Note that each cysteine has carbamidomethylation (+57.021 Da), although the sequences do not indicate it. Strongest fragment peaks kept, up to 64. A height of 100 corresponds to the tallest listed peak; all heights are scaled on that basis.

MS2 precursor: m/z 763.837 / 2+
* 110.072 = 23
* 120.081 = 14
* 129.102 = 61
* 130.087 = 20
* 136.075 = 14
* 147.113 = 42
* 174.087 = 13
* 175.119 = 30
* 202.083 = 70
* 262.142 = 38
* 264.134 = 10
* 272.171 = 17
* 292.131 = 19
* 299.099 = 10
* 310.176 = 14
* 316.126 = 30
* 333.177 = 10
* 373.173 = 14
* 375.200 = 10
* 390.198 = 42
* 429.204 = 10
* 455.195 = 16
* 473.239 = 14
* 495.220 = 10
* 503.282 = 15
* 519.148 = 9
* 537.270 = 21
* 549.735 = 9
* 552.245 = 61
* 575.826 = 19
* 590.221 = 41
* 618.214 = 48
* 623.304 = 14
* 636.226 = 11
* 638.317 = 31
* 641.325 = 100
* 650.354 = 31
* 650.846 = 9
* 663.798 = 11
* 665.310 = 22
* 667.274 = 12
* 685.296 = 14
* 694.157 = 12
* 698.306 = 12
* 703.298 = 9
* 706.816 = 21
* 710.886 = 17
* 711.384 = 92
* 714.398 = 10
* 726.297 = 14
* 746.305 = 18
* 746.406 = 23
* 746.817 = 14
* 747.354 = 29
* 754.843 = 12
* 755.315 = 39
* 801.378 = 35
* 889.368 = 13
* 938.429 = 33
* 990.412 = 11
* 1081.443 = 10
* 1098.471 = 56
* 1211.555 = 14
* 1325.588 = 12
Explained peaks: 147.113 = y1+ +K, 262.142 = y2+ +D, 390.198 = y3+ +Q, 537.270 = y4+ +F, 638.317 = y5+ +T, 801.378 = y6+ +Y, 938.429 = y7+ +H, 1098.471 = y8+ +C, 549.735 = y8++, 1211.555 = y9+ +I, 1325.588 = y10+ +N, 706.816 = y11++ +S, 202.083 = b2+ +NS, 316.126 = b3+ +N, 429.204 = b4+ +I, 726.297 = b6+ +CH, 889.368 = b7+ +Y, 990.412 = b8+ +T, 129.102 = y1-H2O+, 130.087 = y1-NH3+, 373.173 = y3-NH3+, 1081.443 = y8-NH3+, 698.306 = y11-NH3++, 299.099 = b3-NH3+, 174.087 = a2+, 754.843 = precursor-H2O++, 755.315 = precursor-NH3++, 110.072 = imm. H, 120.081 = imm. F, 136.075 = imm. Y
First choice: NSNICHYTFQDK, confident
PTMs: only the fixed ones; Cleavages seen: 11 of 11; Protein: TRAF-interacting protein with FHA domain-containing protein A (TIFA, Q96CG3); Location: 52-63; Stretches of unproven order: none

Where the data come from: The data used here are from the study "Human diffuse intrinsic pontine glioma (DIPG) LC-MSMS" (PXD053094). Species sampled: Homo sapiens. Sample details: material: anti-Flag immunoprecipitate from whole-cell lysate; extract: Flag affinity pull-down, SDS-PAGE gel bands. Proteins were cut into peptides with trypsin. Spectra were acquired by HCD fragmentation; the instrument was Q Exactive HF.